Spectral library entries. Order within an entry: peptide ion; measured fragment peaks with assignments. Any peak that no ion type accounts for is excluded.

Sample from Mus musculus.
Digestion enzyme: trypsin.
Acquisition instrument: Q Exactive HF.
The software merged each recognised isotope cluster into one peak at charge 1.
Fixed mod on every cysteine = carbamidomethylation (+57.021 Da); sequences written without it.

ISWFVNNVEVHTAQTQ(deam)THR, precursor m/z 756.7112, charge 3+
159.09(100) imm(W)
173.13(16) a2
175.12(14) y1
201.12(9) b2
214.12(9) int VN
229.09(13) int NN
246.12(12) int SW-CO
274.12(28) int SW
306.16(21) int WF-CO
328.16(15) int VNN
334.15(11) int WF
369.19(23) b3-H2O
387.20(8) b3
421.19(11) int SWF
457.20(11) int NNVE
643.32(8) y5
771.37(14) y6
842.41(33) y7
943.46(50) y8
1080.52(80) y9
1179.58(27) y10
1290.62(13) y11-H2O
1308.63(39) y11
1617.76(10) y14-H2O
1635.78(27) y14
1716.84(13) y15-H2O
1734.84(32) y15
1863.90(9) y16-H2O
1881.92(29) y16
How sure: 90%

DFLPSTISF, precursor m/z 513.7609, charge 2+
86.10(77) imm(L/I)
120.08(85) imm(F)
166.09(100) y1
235.11(79) a2
253.12(47) y2
263.10(51) b2
268.13(46) int PST-H2O
286.14(17) int PST
376.19(11) b3
How sure: 95%